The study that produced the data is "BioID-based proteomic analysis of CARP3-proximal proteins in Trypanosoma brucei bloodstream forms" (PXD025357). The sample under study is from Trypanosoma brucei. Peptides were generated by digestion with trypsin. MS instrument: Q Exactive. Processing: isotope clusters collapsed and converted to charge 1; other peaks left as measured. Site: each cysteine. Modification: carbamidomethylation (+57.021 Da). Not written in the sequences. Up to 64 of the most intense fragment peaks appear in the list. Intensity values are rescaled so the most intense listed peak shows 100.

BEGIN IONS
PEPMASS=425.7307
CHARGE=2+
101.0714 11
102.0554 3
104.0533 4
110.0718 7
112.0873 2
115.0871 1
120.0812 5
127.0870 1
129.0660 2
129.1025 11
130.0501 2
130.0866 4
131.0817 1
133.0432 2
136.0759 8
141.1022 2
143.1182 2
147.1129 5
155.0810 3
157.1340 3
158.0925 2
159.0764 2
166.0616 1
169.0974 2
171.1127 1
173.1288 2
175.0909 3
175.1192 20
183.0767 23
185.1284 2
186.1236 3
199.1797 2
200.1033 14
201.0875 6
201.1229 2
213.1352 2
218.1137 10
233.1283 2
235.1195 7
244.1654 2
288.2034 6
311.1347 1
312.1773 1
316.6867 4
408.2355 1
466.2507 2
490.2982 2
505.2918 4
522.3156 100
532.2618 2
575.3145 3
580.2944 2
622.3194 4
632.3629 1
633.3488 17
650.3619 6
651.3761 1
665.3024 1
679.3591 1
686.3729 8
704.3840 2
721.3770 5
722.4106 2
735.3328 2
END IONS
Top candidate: (ac)-SAQPHLR (prob. 0.98)
Calculated monoisotopic mass: 849.4457 Da; Mass error: +1.3 ppm; Share of listed intensity explained: 62%; Order taken from the database: P4-H5
Marked peaks:
y4 522.32
b2-H2O 183.08
y1 175.12
y5-NH3 633.35
internal-AQ 200.10
imm. Q 101.07
imm. H 110.07
internal-PH 235.12
y2 288.20
b2 201.09
y4-NH3 505.29
a1 102.06
b1 130.05
y1-NH3 158.09
imm. R-NH3 112.09
y6-NH3 704.38
y3-NH3 408.24
b3-H2O 311.13